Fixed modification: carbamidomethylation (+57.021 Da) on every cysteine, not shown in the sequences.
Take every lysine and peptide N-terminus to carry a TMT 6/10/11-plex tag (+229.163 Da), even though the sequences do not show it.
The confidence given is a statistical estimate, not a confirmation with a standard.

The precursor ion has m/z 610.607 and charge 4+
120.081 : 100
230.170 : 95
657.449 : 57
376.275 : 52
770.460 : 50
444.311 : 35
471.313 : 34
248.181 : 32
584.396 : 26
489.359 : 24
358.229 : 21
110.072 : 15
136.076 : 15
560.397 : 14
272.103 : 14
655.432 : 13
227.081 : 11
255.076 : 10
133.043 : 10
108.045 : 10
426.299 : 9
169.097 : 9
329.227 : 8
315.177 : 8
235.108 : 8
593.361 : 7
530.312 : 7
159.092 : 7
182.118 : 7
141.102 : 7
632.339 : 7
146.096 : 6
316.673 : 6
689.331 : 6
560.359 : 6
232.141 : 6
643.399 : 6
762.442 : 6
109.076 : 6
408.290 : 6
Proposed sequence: QLLADFSCNKFPAIK
Assignment confidence: 0.99
Runners-up: none
Chemical formula: C104[13C]12H186N23[15N]3O28S; Intensity explained: 69%; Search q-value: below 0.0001; Species: Mus musculus
Ion assignments: 120.081: immonium F | 133.043: immonium C(cam) | 141.102: internal PA-CO | 169.097: internal PA | 230.170: cleaved tag | 235.108: internal FS | 329.227: y4++ | 358.229: b1 | 376.275: y1 | 471.313: b2 | 489.359: y2 | 560.397: y3 | 584.396: b3 | 632.339: internal CNK | 655.432: b4 | 657.449: y4 | 770.460: b5

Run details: The analysed material came from Mus musculus. Sample details: material: CD4+ T cell blasts; extract: streptavidin affinity purification; mixed: p110δ-AviTag vs control pull-down, unstimulated vs TCR-stimulated. The peptides come from proteins digested with trypsin. Setup: Q Exactive Plus, HCD.